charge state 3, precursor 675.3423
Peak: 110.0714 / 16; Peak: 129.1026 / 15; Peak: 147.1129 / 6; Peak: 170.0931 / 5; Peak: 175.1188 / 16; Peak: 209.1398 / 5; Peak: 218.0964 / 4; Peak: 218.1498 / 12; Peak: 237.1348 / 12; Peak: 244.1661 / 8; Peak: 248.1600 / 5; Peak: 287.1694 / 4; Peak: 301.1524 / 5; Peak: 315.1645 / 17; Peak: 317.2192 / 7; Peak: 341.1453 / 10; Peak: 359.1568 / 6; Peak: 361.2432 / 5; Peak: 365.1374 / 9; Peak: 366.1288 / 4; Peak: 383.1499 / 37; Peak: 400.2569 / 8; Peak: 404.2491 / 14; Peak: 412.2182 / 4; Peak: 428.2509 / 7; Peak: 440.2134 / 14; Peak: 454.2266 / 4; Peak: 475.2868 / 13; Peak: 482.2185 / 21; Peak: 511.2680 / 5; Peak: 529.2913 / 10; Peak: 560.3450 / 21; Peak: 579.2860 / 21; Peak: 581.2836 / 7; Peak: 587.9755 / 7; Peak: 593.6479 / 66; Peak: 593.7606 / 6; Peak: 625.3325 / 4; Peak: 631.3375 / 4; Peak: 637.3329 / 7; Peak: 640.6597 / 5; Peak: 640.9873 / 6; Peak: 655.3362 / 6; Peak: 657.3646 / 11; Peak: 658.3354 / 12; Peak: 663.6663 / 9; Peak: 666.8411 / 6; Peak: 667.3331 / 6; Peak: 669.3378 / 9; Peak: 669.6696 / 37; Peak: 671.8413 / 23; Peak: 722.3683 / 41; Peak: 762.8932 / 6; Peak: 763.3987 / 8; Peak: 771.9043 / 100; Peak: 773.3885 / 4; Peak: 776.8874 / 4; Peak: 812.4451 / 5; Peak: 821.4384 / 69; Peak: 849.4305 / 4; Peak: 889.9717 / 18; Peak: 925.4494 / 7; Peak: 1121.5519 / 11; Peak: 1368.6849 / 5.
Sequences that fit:
1. NMHVVTGKPVGAGGSEGRDR - high, 90%
Molecular formula: C82H138N30O28S
Calculated mass: 2023.0018 Da
Mass error: +1.6 ppm
Explained intensity: 63%
Bond coverage: 7 of 19
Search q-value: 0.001
Neutral mass: 2023.005 Da
Order not shown by the fragments: N1-M2, G7-K8, P9-D19
Peak identities:
imm(H) 110.0714
y(1)+ 175.1188
internal-HV-CO 209.1398
a(2)+ 218.0964
internal-HV 237.1348
internal-TGK 287.1694
b(3)-H2O+ 365.1374
b(3)+ 383.1499
a(4)+ 454.2266
b(4)+ 482.2185
y(12)++ 579.2860
b(5)+ 581.2836
y(18)+++ 593.6479
precursor-H2O+++ 669.3378
precursor-NH3+++ 669.6696
y(14)++ 671.8413
y(15)++ 722.3683
y(16)-H2O++ 762.8932
y(16)-NH3++ 763.3987
y(16)++ 771.9043
y(17)++ 821.4384
b(8)-H2O+ 849.4305
y(18)++ 889.9717
b(19)++ 925.4494

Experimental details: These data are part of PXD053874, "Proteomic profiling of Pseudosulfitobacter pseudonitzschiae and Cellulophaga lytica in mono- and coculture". Species in the dataset: Cellulophaga lytica and Pseudosulfitobacter pseudonitzschiae. The sample: material: cells from agar colonies; medium: RMAR agar (1.2% agar). The digesting enzyme was trypsin. The fragmentation method was HCD, and the measurements were made on Orbitrap Exploris 480.